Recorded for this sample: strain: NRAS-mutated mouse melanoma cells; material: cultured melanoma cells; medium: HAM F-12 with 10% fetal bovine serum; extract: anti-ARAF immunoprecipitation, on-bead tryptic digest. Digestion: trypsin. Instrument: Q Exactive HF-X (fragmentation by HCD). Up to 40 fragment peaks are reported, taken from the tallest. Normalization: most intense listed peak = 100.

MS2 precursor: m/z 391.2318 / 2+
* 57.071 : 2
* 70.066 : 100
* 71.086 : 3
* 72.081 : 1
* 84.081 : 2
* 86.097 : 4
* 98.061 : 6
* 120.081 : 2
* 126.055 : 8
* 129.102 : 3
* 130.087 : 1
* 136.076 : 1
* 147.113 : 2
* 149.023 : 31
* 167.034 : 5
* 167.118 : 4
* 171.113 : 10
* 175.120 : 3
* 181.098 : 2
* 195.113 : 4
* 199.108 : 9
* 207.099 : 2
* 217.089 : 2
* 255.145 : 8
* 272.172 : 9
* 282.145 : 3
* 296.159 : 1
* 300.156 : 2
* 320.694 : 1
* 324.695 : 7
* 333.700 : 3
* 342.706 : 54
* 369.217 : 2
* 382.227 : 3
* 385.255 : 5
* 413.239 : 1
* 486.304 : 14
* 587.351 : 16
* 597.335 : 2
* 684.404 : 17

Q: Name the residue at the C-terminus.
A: Arginine, symbol R.

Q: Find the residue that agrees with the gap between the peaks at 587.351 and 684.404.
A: Peak-to-peak difference 97.053; matches proline (P), residue mass 97.053.

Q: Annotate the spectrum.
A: 70.066 = imm(P) | 86.097 = imm(L/I) | 167.118 = a2 | 171.113 = internal PT-CO | 175.120 = y1 | 181.098 = internal PT-H2O | 195.113 = b2 | 199.108 = internal PT | 255.145 = y2-NH3 | 272.172 = y2 | 282.145 = internal PTT-H2O | 296.159 = b3 | 300.156 = internal PTT | 333.700 = y6-H2O++ | 342.706 = y6++ | 382.227 = parent-H2O++ | 385.255 = y3 | 413.239 = internal PTTI | 486.304 = y4 | 587.351 = y5 | 684.404 = y6

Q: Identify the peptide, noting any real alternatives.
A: PPTTIPR (99%)

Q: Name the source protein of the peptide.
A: 2-oxoglutarate dehydrogenase-like, mitochondrial (Ogdhl, E9Q7L0), residues 36 to 42.